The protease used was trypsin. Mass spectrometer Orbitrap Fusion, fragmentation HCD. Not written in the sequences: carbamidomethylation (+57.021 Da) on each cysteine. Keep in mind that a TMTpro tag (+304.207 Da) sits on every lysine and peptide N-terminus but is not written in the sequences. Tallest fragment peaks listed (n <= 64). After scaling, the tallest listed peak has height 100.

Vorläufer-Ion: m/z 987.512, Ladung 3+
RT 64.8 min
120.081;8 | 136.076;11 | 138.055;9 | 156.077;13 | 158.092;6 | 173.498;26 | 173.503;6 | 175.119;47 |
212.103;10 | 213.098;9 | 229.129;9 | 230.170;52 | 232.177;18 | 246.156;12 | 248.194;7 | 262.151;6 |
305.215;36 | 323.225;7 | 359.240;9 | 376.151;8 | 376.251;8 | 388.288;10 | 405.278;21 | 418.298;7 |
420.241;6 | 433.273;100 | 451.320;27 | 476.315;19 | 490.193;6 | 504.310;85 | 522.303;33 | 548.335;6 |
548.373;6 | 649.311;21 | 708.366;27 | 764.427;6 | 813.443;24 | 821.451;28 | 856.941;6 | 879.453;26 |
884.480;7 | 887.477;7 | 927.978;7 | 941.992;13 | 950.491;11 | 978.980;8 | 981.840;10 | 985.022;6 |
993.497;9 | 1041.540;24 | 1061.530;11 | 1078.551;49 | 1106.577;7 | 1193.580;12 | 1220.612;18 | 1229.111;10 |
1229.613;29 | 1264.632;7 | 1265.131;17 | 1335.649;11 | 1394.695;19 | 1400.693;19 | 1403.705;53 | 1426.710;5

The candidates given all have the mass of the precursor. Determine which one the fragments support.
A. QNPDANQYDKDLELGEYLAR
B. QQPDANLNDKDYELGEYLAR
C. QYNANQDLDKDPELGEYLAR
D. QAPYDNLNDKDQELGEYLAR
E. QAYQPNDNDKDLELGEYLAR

Option D: QAPYDNLNDKDQELGEYLAR. Matched b and y ions by option: 9 for A, 9 for B, 9 for C, 24 for D and 11 for E.

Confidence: confident, 99%
What each peak is: 175.119: y1, 246.156: y2, 359.240: y3, 522.303: y4, 708.366: y6, 821.451: y7, 950.491: y8, 1078.551: y9, 1193.580: y10, 813.443: y11++, 927.978: y13++, 1041.540: y15++, 1229.111: y18++, 1264.632: y19++, 433.273: b1, 504.310: b2, 764.427: b4, 879.453: b5, 993.497: b6, 1106.577: b7, 1220.612: b8, 1335.649: b9, 884.480: b10++, 941.992: b11++, 158.092: y1-NH3, 229.129: y2-NH3, 1061.530: y9-NH3, 405.278: a1, 476.315: a2, 981.840: prec-NH3+++, 376.151: internal PYD, 490.193: internal PYDN, 548.335: internal DK, 136.076: Y immonium, 305.215: cleaved tag, 1229.613: y18++ isotope, 1265.131: y19++ isotope